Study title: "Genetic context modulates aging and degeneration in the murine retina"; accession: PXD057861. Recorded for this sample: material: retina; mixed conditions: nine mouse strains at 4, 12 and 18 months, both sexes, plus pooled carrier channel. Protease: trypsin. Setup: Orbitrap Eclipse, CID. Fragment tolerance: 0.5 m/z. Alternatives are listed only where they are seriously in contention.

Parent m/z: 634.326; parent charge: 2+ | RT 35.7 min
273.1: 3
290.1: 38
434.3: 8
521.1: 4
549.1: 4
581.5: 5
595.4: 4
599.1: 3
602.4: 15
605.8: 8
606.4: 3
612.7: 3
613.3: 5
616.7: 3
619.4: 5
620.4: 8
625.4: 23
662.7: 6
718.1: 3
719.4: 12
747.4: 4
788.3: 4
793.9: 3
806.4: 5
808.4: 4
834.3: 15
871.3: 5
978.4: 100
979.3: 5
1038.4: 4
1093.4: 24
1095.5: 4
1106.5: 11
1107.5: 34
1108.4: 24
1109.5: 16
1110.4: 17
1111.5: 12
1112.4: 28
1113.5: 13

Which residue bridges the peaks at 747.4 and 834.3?
Peak-to-peak difference 86.9; matches serine (S), residue mass 87.0.

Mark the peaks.
290.1 is y2 +DR; 549.1 is y5 +SGD; 747.4 is y7 +VV; 834.3 is y8 +S; 434.3 is b1 +[TMTpro]-E; 521.1 is b2 +S; 620.4 is b3 +V; 719.4 is b4 +V; 806.4 is b5 +S; 978.4 is b7 +GD; 1093.4 is b8 +D; 273.1 is y2-NH3; 602.4 is b3-H2O; 788.3 is b5-H2O; 625.4 is parent-H2O^2+; 979.3 is b7 isotope

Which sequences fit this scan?
[TMTpro]-ESVVSGDDR
Certainty: very strong
Other candidates: none close

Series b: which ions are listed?
b1, b2, b3, b4, b5, b7 and b8.

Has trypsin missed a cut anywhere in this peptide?
None present.